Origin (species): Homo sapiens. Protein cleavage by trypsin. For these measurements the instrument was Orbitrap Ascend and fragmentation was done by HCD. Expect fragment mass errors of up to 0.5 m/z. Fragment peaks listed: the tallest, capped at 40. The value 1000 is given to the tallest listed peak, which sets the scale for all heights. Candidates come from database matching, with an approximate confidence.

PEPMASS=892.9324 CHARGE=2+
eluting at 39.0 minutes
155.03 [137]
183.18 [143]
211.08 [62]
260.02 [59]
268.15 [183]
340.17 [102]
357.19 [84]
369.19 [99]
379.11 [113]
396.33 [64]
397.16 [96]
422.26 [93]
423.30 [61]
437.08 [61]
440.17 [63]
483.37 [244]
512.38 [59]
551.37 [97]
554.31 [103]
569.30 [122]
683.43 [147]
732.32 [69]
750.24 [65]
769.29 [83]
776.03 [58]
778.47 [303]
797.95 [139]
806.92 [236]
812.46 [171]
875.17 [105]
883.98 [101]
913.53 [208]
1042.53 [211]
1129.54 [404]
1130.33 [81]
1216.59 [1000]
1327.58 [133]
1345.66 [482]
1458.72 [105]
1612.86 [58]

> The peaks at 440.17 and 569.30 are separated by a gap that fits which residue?
The interval measures 129.13 and matches glutamate (E), residue mass 129.04.

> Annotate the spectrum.
| m/z | ion |
|---|---|
| 155.03 | b2-H2O or y1 |
| 268.15 | y2 |
| 396.33 | y3 |
| 422.26 | b5-H2O |
| 440.17 | b5 |
| 483.37 | y4 |
| 551.37 | b6-H2O |
| 554.31 | y5 |
| 569.30 | b6 |
| 683.43 | y6 |
| 778.47 | y14^2+ |
| 797.95 | y15-H2O^2+ |
| 806.92 | y15^2+ |
| 812.46 | y7 |
| 883.98 | p-H2O^2+ |
| 913.53 | y8 |
| 1042.53 | y9 |
| 1129.54 | y10 |
| 1216.59 | y11 |
| 1327.58 | y12-H2O |
| 1345.66 | y12 |
| 1458.72 | y13 |

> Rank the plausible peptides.
TAGPLESSETEEASQLK[Label:13C(6)15N(2)] [99%]

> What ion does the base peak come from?
Ion: y11. m/z: 1216.59. Corresponds to the last 11 residues (SSETEEASQLK), charge 1+.